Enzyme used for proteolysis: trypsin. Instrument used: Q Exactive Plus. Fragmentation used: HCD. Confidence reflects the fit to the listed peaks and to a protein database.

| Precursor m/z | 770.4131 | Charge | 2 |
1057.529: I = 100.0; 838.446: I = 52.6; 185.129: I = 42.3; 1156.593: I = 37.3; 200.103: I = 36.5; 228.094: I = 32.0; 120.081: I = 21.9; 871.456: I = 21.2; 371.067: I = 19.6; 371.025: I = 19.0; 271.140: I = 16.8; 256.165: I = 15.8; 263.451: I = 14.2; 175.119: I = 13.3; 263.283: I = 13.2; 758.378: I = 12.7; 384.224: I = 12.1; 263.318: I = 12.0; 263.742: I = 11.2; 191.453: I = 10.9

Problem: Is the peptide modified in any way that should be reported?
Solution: No reportable modification.

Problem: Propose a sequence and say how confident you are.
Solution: LAAQVGELTAFTYR
Estimated confidence: 0.99

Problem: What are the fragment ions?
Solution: 120.081 (imm. F), 175.119 (y1), 185.129 (b2), 200.103 (int AQ), 256.165 (b3), 271.140 (int AAQ), 384.224 (b4), 758.378 (y6), 871.456 (y7), 1057.529 (y9), 1156.593 (y10)